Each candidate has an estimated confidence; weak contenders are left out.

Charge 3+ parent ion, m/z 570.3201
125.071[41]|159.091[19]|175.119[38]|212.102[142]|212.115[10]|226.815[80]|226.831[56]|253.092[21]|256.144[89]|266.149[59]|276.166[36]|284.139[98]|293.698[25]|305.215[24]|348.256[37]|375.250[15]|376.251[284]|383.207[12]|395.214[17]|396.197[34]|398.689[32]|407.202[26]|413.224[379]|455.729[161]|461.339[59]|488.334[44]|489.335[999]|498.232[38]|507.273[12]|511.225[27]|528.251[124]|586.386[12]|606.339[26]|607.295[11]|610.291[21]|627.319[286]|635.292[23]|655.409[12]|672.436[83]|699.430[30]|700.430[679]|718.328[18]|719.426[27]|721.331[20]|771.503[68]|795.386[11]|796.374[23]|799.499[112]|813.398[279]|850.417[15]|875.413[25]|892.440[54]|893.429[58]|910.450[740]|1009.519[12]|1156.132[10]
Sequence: [TMTpro]-ALPNVPWVDHTR
Chance of being right: 0.99
Modifications: a TMTpro tag on the N-terminus | Chemical formula: C72[13C]7H122N20[15N]2O20 | Theoretical neutral mass: 1707.9381 Da | Precursor error: +0.2 ppm | Matched intensity: 91% | Backbone bonds with an ion: 11 of 11 | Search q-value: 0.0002 | Observed mass: 1707.938 Da | Stretches of unproven order: none
Labelled peaks:
m/z 175.12: y(1)
m/z 276.17: y(2)
m/z 413.22: y(3)
m/z 528.25: y(4)
m/z 627.32: y(5)
m/z 813.40: y(6)
m/z 407.20: y(6)++
m/z 910.45: y(7)
m/z 455.73: y(7)++
m/z 1009.52: y(8)
m/z 376.25: b(1)
m/z 489.34: b(2)
m/z 586.39: b(3)
m/z 700.43: b(4)
m/z 799.50: b(5)
m/z 395.21: y(3)-H2O
m/z 396.20: y(3)-NH3
m/z 511.23: y(4)-NH3
m/z 610.29: y(5)-NH3
m/z 795.39: y(6)-H2O
m/z 796.37: y(6)-NH3
m/z 398.69: y(6)-NH3++
m/z 892.44: y(7)-H2O
m/z 893.43: y(7)-NH3
m/z 348.26: a(1)
m/z 461.34: a(2)
m/z 672.44: a(4)
m/z 771.50: a(5)
m/z 212.10: int PN
m/z 253.09: int DH
m/z 256.14: int PW-CO
m/z 284.14: int PW
m/z 383.21: int VPW
m/z 498.23: int PWVD
m/z 635.29: int PWVDH
m/z 159.09: immonium W
m/z 305.22: cleaved tag

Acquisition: Proteins were subjected to digestion with trypsin. Spectra from Orbitrap Fusion Lumos.